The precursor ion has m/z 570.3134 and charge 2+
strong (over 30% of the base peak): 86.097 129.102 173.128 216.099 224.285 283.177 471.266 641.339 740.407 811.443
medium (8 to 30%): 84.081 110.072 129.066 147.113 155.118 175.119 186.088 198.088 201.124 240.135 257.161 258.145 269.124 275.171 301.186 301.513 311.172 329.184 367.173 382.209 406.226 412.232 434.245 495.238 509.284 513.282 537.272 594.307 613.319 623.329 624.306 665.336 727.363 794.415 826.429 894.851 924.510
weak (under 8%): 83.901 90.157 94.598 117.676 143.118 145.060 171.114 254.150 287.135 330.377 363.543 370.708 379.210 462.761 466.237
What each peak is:
147.11 y1
275.17 y2
412.23 y3
513.28 y4
641.34 y5
740.41 y6
370.71 y6++
811.44 y7
406.23 y7++
129.07 b2
216.10 b3
329.18 b4
129.10 y1-H2O
257.16 y2-H2O
258.15 y2-NH3
623.33 y5-H2O
624.31 y5-NH3
794.42 y7-NH3
198.09 b3-H2O
311.17 b4-H2O
382.21 b5-H2O
301.19 a4
143.12 internal AV-CO
145.06 internal GS
171.11 internal AV
173.13 internal SI-CO
201.12 internal SI
367.17 internal QTH
84.08 imm(K-NH3)
86.10 imm(L/I)
110.07 imm(H)
Best candidate: AGSIAVQTHQK
How sure: 99%
Alternatives: n/a
Mods: none; Monoisotopic mass: 1138.6095 Da; Error: +2.4 ppm; Explained intensity: 64%

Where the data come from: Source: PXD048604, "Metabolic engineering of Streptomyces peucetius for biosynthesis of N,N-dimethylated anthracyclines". The analysed material came from Streptomyces peucetius subsp. caesius. Peptides were generated by digestion with trypsin. Instrument: Q Exactive HF (fragmentation by HCD).